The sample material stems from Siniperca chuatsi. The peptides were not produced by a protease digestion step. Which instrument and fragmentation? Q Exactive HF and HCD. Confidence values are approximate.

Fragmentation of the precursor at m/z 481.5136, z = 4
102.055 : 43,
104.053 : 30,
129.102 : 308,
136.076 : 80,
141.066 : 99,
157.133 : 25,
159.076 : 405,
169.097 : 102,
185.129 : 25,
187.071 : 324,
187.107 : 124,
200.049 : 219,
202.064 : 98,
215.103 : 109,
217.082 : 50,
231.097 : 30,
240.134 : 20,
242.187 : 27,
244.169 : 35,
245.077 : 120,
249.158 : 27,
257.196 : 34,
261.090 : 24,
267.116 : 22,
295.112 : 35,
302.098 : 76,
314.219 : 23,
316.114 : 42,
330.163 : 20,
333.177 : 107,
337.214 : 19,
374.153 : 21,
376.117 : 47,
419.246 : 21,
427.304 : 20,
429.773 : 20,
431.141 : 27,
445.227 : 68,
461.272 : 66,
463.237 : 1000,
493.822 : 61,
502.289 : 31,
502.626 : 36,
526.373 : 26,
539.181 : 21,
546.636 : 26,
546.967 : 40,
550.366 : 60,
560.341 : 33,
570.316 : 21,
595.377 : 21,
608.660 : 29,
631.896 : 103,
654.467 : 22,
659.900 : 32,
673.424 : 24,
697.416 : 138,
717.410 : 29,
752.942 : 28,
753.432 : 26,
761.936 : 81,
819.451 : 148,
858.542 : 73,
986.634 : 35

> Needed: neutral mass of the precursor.
The neutral mass is 1922.025 Da, from (m/z − 1.00728) × 4.

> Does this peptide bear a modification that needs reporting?
No, none to report.

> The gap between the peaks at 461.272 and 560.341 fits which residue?
Delta = 99.069; match: valine (V) (residue mass 99.068).

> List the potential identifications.
VDADEMYLKGKLVKKEG 99%

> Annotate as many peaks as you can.
y2-H2O: 187.07
y14^2: 819.45
y12^2: 697.42
a2: 187.11
b2: 215.10
y3: 333.18
y11^2: 631.90
y13^2: 761.94
imm(Y): 136.08
int. DAD: 302.10
y8: 858.54
y4: 461.27
y9^2: 493.82
y10^2: 550.37
int. DEM: 376.12
imm(E): 102.06
int. ADE: 316.11
y14^3 iso1: 546.97
y9: 986.63
y5: 560.34
imm(M): 104.05
y16^3: 608.66
int. DADE: 431.14
y14^3: 546.64
y6: 673.42
int. KGK: 314.22
y15^3: 570.32
int. DEMY: 539.18
y8^2: 429.77
int. LKGK: 427.30
y6^2: 337.21

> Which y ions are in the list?
y3, y4, y5, y6, y8, y9, y10, y11, y12, y13, y14, y15 and y16.

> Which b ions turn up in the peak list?
b2.